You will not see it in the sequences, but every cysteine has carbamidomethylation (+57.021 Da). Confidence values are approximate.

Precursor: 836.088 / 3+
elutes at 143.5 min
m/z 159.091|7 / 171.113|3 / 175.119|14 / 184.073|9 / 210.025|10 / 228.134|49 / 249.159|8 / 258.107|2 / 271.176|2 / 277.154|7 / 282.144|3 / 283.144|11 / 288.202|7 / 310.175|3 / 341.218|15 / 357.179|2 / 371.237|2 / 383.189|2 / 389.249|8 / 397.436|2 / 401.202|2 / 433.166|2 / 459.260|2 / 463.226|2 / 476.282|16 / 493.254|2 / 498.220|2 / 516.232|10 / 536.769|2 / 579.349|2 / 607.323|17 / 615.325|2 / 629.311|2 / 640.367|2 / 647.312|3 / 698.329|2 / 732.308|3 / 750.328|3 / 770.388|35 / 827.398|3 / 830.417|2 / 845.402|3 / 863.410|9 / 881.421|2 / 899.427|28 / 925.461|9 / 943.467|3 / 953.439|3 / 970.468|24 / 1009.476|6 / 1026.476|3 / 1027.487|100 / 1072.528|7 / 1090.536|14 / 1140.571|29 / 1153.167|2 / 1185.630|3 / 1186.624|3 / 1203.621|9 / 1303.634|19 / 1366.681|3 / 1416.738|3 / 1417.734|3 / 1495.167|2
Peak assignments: internal-LG 171.113; y1 175.119; b2 228.134; internal-LY-CO 249.159; internal-GAE 258.107; y2-NH3 271.176; internal-LY 277.154; y2 288.202; b3 341.218; y3-H2O 371.237; y3 389.249; internal-PTTT 401.202; y4-NH3 459.260; y4 476.282; internal-PTTTD 516.232; y5 607.323; b6 640.367; y6 770.388; p-NH3+++ 830.417; y7-H2O 881.421; y7 899.427; b9-H2O 925.461; b9 943.467; y8-NH3 953.439; y8 970.468; y9-H2O 1009.476; y18-NH3++ 1026.476; y9 1027.487; b10-H2O 1072.528; b10 1090.536; y10 1140.571; b11 1203.621; y11 1303.634; b12 1366.681
Ranking:
1) VQLPTTTDSFLYLGAEYMSTIR | 0.99
Mods: none; Molecular formula: C113H176N26O36S; Matched intensity: 82%; Backbone bonds with an ion: 16 of 21; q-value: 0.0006; Observed mass: 2505.242 Da; Specificity: one end was not made by the enzyme

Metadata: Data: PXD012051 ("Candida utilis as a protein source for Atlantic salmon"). Species: Salmo salar. Recorded for this sample: material: blood plasma. The protease used was trypsin. Spectra were acquired on Q Exactive.